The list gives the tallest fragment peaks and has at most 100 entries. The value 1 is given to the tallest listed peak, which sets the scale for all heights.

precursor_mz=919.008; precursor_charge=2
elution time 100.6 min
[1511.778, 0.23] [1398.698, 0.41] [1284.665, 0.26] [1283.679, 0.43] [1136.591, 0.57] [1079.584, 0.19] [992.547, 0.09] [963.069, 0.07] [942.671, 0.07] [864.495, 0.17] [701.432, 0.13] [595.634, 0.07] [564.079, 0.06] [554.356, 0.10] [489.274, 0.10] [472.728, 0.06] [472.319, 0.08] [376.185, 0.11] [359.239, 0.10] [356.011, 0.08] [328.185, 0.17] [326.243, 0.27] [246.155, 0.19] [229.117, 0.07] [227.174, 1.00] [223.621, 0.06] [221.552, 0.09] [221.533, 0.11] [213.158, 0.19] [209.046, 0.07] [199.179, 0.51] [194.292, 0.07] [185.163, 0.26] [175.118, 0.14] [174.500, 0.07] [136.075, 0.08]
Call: ILVLDFGSQYTQLIAR [high]
Calculated monoisotopic mass: 1836.0145 Da; Matched intensity: 82%; Backbone bonds with an ion: 13 of 15; Precursor neutral mass: 1836.001 Da
Peaks accounted for: y(1) 175.118, y(2) 246.155, y(3) 359.239, y(4) 472.319, y(7) 864.495, y(8) 992.547, y(9) 1079.584, y(11) 1283.679, y(12) 1398.698, y(13) 1511.778, b(2) 227.174, b(3) 326.243, b(5) 554.356, b(6) 701.432, b(10) 1136.591, a(2) 199.179, int. LV-CO 185.163, int. LV 213.158, int. LD 229.117, int. VLD 328.185, int. LDF 376.185, Imm-Y 136.075

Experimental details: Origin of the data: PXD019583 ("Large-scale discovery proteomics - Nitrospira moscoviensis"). Sample from Nitrospira moscoviensis. Experimental condition: run type: fraction series; strain: M-1; genome: NZ_CP011801.1; material: cells; medium: NOB mineral salts medium with nitrite; setting: membrane bioreactor, steady state; extract: soluble protein fraction, high pH reversed-phase fractionated; fraction: high pH fraction 2. The proteins were cleaved with trypsin. For these measurements the instrument was Q Exactive.